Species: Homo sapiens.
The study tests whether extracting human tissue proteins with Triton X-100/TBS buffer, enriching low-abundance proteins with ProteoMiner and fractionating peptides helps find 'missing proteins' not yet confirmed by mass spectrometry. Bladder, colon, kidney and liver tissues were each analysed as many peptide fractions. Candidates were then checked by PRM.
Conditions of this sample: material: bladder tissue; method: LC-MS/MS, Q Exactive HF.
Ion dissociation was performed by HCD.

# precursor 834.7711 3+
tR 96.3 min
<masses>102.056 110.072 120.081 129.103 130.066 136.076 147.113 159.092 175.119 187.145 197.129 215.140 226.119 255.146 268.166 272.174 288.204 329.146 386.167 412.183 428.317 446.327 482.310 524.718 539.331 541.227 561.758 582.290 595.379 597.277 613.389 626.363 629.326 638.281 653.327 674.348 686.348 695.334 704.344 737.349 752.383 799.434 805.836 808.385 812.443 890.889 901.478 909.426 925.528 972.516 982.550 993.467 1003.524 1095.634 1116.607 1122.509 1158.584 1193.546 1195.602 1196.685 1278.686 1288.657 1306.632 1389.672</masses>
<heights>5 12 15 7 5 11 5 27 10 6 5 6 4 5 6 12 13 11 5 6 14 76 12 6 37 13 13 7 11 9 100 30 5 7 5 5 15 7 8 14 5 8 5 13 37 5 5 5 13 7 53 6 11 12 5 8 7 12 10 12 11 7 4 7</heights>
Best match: GPAGEEPVAGQEALTLGLWSGPLPR
Confidence: 0.99
Chemical formula: C112H176N30O35
Mass error: +0.0 ppm
Cleavages seen: 19 of 24
Source protein: Ribonucleases P/MRP protein subunit POP1 (POP1, Q99575)
Residues: 930-954
Order taken from the database: G1-A3, G4-E5, G10-Q11, P22-L23
Interpreted peaks: 102.056: imm. E, 159.092: imm. W, 175.119: y1, 187.145: int LT-CO, 197.129: int PV, 215.140: int LT, 226.119: b3, 255.146: y2-NH3, 268.166: int PVA, 272.174: y2, 329.146: int QEA, 386.167: int AGQE, 412.183: b5, 482.310: y4, 539.331: y5, 541.227: b6, 582.290: int PVAGQE, 626.363: y6, 638.281: b7, 737.349: b8, 808.385: b9, 812.443: y7, 925.528: y8, 982.550: y9, 993.467: b11, 1095.634: y10, 1122.509: b12, 1193.546: b13, 1196.685: y11, 1306.632: b14, 1389.672: b15-H2O